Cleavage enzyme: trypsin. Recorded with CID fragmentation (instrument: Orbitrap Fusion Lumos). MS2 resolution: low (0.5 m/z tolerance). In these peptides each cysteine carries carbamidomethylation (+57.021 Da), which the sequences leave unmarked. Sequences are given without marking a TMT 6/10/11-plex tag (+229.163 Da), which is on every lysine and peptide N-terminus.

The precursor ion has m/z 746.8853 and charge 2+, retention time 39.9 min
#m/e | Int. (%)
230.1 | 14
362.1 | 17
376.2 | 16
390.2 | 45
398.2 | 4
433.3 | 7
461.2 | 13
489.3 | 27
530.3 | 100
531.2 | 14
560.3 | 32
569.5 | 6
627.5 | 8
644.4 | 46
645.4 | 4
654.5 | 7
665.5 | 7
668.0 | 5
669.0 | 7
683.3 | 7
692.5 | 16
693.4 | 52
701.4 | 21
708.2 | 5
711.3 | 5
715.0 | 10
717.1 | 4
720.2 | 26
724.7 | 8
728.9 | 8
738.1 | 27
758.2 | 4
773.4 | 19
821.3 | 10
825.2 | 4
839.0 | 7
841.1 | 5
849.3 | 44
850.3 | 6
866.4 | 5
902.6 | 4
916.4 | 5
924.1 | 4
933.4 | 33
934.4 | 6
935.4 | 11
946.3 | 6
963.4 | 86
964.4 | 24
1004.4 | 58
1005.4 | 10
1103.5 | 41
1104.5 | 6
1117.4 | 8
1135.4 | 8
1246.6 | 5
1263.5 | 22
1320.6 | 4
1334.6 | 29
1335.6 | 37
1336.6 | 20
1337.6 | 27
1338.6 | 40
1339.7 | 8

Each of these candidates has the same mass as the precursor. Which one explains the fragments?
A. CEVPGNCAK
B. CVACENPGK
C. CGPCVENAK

B - CVACENPGK.

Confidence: confident, 99%
Explained peaks: 362.1 is a1 | 376.2 is y1 | 390.2 is b1 | 433.3 is y2 | 461.2 is a2 | 489.3 is b2 | 530.3 is y3 | 531.2 is y3 iso1 | 560.3 is b3 | 644.4 is y4 | 645.4 is y4 iso1 | 720.2 is b4 | 738.1 is p-H2O(2+) | 773.4 is y5 | 821.3 is a5 | 849.3 is b5 | 850.3 is b5 iso1 | 916.4 is y6-NH3 | 933.4 is y6 | 934.4 is y6 iso1 | 935.4 is a6 | 946.3 is b6-NH3 | 963.4 is b6 | 964.4 is b6 iso1 | 1004.4 is y7 | 1005.4 is y7 iso1 | 1103.5 is y8 | 1104.5 is y8 iso1 | 1117.4 is b8